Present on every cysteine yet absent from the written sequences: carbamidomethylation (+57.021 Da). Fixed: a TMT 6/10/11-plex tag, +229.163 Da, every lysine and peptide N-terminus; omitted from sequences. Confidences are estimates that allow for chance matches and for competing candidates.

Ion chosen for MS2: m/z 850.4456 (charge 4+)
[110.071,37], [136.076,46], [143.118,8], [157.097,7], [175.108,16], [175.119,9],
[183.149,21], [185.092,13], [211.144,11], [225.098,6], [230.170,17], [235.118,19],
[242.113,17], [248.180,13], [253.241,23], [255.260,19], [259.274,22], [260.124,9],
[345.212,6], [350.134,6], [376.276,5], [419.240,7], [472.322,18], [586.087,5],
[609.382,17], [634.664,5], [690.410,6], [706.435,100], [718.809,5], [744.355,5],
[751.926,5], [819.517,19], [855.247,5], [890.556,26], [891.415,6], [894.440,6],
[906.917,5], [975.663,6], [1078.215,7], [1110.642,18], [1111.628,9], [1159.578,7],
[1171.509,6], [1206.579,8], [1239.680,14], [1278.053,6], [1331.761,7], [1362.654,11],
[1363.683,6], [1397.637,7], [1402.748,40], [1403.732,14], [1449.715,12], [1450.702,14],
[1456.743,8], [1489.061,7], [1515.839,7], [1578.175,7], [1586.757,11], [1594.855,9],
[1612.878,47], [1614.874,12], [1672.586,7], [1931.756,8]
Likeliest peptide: TTGIVMDSGDGVSHTVPIYEGYALPHAILR [confident]
PTMs: only the fixed ones | Calculated monoisotopic mass: 3397.7543 Da | Bond coverage: 14 of 29 | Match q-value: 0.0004
Assignments: 706.44 y6 | 1612.88 y14 | 136.08 Y immonium | 1402.75 y12 | 110.07 H immonium | 890.56 y8 | 183.15 int(PI-CO) | 235.12 int(PH) | 819.52 y7 | 472.32 y4 | 1110.64 y10 | 609.38 y5 | 230.17 intact tag | 1239.68 y11 | 1449.72 b13 | 1586.76 b14 | 211.14 int(PI) | 175.12 y1 | 1594.86 y14-H2O | 1206.58 b10 | 419.24 int(ALPH) | 1515.84 y13 | 157.10 int(GV) | 350.13 int(YEG) | 225.10 int(SH) | 345.21 y6-NH3 2+

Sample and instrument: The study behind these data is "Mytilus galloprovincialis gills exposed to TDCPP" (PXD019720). Derived from Mytilus galloprovincialis. The sample was digested using trypsin. What were the spectra measured on? LTQ Orbitrap Elite.